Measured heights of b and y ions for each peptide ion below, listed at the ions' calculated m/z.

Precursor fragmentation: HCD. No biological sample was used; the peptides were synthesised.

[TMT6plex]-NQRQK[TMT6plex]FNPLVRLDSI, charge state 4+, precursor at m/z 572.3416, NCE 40
132.102 300 y1
219.134 250 y2
314.690 300 b3++
344.213 200 b1
371.901 100 b5+++
378.719 100 b4++
420.924 100 b6+++
456.779 100 y8++
458.938 999 b7+++
472.272 250 b2
491.289 400 b8+++
513.801 50 y9++
528.984 799 b9+++
557.348 100 b5++
562.007 500 b10+++
603.346 150 y5
605.698 100 y13+++
614.041 100 b11+++
630.883 200 b6++
687.904 250 b7++
690.078 150 b13+++
702.414 649 y6
736.430 100 b8++
756.431 100 b4
792.972 100 b9++
815.499 250 y7
829.993 50 y12++
842.507 150 b10++
912.551 699 y8
1026.594 150 y9

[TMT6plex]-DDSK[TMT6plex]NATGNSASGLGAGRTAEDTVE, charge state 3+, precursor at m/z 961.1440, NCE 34
148.060 200 y1
247.129 184 y2
345.197 461 b1
452.761 169 b4++
460.224 999 b2
509.782 446 b5++
545.301 430 b6++
547.256 92 b3
595.825 461 b7++
624.335 261 b8++
681.357 722 b9++
724.873 615 b10++
760.391 399 b11++
803.907 292 b12++
832.418 430 b13++
888.960 231 b14++
904.514 46 b4
917.471 169 b15++
932.438 46 y20++
952.989 138 b16++
977.453 77 y9
981.500 61 b17++
1018.557 77 b5
1048.491 77 y10
1059.551 31 b18++
1089.594 31 b6
1105.512 292 y11
1211.604 154 y23++
1218.596 77 y12
1267.628 108 b22++
1269.117 61 y24++
1275.618 154 y13
1318.152 46 b23++
1361.706 31 b9
1362.650 461 y14
1433.687 92 y15
1691.783 77 y18
1792.831 46 y19

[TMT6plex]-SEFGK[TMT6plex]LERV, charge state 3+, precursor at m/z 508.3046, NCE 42
118.086 40 y1
274.187 230 y2
317.202 150 b1
403.230 50 y3
446.245 490 b2
465.800 30 y6++
504.300 999 b5++
516.314 50 y4
539.335 120 y7++
560.842 320 b6++
593.313 80 b3
603.856 70 y8++
625.363 470 b7++
650.335 90 b4
930.593 30 y6